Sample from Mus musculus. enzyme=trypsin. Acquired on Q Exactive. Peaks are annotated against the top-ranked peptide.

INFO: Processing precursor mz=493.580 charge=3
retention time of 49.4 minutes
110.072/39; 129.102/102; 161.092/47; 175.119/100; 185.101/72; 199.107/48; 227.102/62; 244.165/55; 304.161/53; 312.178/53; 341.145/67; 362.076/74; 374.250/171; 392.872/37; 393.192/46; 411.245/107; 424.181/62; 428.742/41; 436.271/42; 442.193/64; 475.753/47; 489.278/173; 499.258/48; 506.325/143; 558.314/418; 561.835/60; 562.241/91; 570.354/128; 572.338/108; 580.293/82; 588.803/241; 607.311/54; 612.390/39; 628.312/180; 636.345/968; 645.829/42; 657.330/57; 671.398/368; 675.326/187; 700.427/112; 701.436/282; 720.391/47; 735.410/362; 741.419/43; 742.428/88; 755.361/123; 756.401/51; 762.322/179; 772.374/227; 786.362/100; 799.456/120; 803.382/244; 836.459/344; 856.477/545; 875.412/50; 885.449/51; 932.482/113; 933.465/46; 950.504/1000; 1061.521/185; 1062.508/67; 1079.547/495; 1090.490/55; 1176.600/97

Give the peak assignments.
175.119: y1 +R
374.250: y3 +AK
489.278: y4 +D
636.345: y5 +F
735.410: y6 +V
836.459: y7 +T
950.504: y8 +N
475.753: y8++
1079.547: y9 +E
1176.600: y10 +P
588.803: y10++
392.872: y10+++
645.829: y11++ +N
580.293: y10-NH3++
161.092: a2
199.107: int. PE-CO
227.102: int. PE
341.145: int. NPE
442.193: int. PENT

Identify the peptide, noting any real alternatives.
1. TSNPENTVFDAKR	high